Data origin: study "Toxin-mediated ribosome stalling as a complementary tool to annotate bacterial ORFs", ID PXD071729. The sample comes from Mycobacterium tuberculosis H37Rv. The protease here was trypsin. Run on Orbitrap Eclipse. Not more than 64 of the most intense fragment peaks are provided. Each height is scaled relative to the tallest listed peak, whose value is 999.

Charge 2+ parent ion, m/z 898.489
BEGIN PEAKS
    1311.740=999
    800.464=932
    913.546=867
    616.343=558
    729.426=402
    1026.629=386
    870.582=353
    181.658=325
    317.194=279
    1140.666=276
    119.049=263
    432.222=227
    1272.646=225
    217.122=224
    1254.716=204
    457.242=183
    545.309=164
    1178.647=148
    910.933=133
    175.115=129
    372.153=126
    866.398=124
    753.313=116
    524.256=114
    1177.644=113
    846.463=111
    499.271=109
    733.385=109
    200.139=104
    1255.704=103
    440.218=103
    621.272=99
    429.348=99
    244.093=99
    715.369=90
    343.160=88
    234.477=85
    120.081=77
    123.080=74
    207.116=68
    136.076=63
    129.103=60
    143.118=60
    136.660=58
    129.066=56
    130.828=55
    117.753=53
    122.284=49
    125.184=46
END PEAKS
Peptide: AGADGLGNNLLALAIDAAR [0.99]
Formula: C76H130N24O26
Explained intensity: 60%
Cleavages seen: 13 of 18
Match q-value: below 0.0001
Protein: Probable methylmalonyl-CoA mutase large subunit (mutB, P9WJK5)
Species: Mycobacterium tuberculosis
Observed mass: 1794.963 Da
Fragment ions:
ion	m/z
b2	129.066
internal-GAD	244.093
y3	317.194
internal-DGLG	343.160
b5	372.153
y4	432.222
y5	545.309
y6	616.343
y7	729.426
b9-NH3	753.313
y8	800.464
b10-NH3	866.398
y9	913.546
y10	1026.629
y11	1140.666
y12	1254.716
y13	1311.740